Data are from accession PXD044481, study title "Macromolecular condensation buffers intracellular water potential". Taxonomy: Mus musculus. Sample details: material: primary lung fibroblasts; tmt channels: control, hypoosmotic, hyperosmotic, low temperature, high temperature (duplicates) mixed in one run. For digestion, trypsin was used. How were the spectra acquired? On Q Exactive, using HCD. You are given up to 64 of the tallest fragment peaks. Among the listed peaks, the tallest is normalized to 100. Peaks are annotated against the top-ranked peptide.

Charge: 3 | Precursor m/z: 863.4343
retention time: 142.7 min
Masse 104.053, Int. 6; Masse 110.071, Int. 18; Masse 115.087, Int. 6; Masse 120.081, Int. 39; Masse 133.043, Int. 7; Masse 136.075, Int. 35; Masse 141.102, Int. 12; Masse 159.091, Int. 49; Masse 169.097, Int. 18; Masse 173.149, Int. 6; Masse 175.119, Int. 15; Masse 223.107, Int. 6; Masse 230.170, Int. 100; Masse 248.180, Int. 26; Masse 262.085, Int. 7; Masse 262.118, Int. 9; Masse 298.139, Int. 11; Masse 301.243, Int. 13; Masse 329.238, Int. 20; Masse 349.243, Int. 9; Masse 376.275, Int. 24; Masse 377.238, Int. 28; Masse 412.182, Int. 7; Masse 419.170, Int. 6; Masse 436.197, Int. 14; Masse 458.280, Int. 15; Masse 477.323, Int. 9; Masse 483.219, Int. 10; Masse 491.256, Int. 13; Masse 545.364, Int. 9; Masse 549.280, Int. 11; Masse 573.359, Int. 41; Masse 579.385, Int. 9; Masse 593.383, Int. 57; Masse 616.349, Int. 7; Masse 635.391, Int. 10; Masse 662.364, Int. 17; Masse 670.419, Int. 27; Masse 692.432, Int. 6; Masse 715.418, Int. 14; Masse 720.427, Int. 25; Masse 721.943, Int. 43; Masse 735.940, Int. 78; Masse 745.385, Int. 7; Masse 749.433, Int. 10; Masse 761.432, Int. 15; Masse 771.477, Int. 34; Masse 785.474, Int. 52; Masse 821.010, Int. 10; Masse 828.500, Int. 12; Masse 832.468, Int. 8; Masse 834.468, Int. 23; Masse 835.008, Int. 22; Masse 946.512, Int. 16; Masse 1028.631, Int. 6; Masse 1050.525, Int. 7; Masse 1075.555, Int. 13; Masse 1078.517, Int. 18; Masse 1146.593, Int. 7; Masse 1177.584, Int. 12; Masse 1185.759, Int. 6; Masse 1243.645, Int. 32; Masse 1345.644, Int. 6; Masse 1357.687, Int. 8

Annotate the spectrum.
* 175.119 = y1 +R
* 436.197 = y3 +C[Carbamidomethyl]T
* 549.280 = y4 +L
* 662.364 = y5 +L
* 761.432 = y6 +V
* 832.468 = y7 +A
* 946.512 = y8 +N
* 1075.555 = y9 +E
* 1146.593 = y10 +A
* 1243.645 = y11 +P
* 1357.687 = y12 +N
* 377.238 = b1 +[TMT6plex]-F
* 573.359 = b3 +PV
* 720.427 = b4 +F
* 834.468 = b5 +N
* 1345.644 = b9
* 419.170 = y3-NH3
* 1050.525 = b7-H2O
* 349.243 = a1
* 545.364 = a3
* 692.432 = a4
* 298.139 = int PAE
* 412.182 = int NPAE
* 483.219 = int PAENA
* 104.053 = imm. M
* 120.081 = imm. F
* 133.043 = imm. C(cam)
* 136.075 = imm. Y
* 230.170 = intact tag

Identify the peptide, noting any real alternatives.
[TMT6plex]-FPVFNM[Oxidation]SYNPAENAVLLC[Carbamidomethyl]TR
Match probability: 0.99

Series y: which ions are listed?
y1, y3, y4, y5, y6, y7, y8, y9, y10, y11 and y12.

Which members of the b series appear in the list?
b1, b3, b4, b5 and b9.

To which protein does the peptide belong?
Coatomer subunit alpha (Copa, Q8CIE6), residues 363 to 382.

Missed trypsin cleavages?
No, none.